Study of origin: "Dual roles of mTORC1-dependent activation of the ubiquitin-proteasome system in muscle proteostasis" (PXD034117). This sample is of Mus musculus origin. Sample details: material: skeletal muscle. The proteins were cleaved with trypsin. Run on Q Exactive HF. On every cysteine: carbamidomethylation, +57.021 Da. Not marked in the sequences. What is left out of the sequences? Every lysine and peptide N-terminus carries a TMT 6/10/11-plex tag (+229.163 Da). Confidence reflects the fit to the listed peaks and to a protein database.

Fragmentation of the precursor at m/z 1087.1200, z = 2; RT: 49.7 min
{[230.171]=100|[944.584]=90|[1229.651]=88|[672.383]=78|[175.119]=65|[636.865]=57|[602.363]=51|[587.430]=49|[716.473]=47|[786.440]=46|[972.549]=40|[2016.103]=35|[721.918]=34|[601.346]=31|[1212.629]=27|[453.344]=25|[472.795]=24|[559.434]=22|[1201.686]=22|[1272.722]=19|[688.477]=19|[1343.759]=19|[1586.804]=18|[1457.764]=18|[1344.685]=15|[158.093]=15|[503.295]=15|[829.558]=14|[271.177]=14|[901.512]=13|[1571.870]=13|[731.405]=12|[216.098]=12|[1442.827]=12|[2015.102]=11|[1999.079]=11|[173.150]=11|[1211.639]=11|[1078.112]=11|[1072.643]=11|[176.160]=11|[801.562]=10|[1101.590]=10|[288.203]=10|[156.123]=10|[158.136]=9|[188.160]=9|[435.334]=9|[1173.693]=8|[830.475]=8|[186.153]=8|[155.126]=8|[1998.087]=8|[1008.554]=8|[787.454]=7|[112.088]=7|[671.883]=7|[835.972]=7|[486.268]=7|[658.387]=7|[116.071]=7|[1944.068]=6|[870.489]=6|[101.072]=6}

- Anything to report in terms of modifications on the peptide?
  No, none.

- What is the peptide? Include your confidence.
  KEIDQEAAVEVSQLR (near certain)

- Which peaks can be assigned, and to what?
  175.119 (y1) | 288.203 (y2) | 503.295 (y4) | 602.363 (y5) | 731.405 (y6) | 830.475 (y7) | 901.512 (y8) | 972.549 (y9) | 1101.590 (y10) | 1229.651 (y11) | 1344.685 (y12) | 1457.764 (y13) | 1586.804 (y14) | 587.430 (b1) | 716.473 (b2) | 829.558 (b3) | 944.584 (b4) | 1072.643 (b5) | 1201.686 (b6) | 1272.722 (b7) | 636.865 (b7++) | 1343.759 (b8) | 672.383 (b8++) | 1442.827 (b9) | 721.918 (b9++) | 1571.870 (b10) | 786.440 (b10++) | 835.972 (b11++) | 158.093 (y1-NH3) | 271.177 (y2-NH3) | 486.268 (y4-NH3) | 1211.639 (y11-H2O) | 1212.629 (y11-NH3) | 870.489 (b12-H2O++) | 559.434 (a1) | 688.477 (a2) | 801.562 (a3) | 1173.693 (a6) | 1078.112 (parent-H2O++) | 216.098 (int(SQ)) | 101.072 (imm Q) | 112.088 (imm R-NH3) | 230.171 (whole tag)